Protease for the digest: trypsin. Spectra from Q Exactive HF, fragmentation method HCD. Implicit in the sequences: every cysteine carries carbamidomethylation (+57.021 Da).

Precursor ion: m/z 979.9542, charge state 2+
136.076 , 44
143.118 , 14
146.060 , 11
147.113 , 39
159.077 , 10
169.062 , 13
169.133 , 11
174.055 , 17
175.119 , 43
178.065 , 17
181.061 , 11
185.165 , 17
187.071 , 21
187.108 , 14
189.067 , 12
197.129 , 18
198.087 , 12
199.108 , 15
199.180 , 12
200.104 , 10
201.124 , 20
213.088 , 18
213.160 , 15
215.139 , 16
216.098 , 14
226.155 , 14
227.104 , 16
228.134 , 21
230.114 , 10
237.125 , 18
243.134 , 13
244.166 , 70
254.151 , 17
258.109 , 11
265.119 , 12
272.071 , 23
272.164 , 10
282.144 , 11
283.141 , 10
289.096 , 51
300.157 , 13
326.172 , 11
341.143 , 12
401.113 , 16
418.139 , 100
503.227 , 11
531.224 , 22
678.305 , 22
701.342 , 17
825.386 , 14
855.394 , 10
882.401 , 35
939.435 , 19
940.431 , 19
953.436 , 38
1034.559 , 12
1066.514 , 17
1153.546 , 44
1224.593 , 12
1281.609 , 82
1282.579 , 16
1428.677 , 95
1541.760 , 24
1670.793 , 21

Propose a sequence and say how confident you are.
CQEIFGASIAGFGEETSR - confident

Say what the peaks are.
y_1 (175.119), y_7 (825.386), y_8 (882.401), y_9 (953.436), y_10 (1066.514), y_11 (1153.546), y_12 (1224.593), y_14 (1428.677), y_15 (1541.760), y_16 (1670.793), b_2 (289.096), b_3 (418.139), b_4 (531.224), b_5 (678.305), b_12 (1281.609), b_2-NH3 (272.071), b_3-NH3 (401.113), a_4 (503.227), internal AS (159.077), internal GE-H2O (169.062), internal GE (187.071), internal GAS-H2O (198.087), internal SI (201.124), internal EI-CO (215.139), internal GAS (216.098), internal QE-CO (230.114), internal EI (243.134), internal QE (258.109)

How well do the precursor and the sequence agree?
The theoretical value, m/z 979.9493, yields a relative error of +5.0 ppm.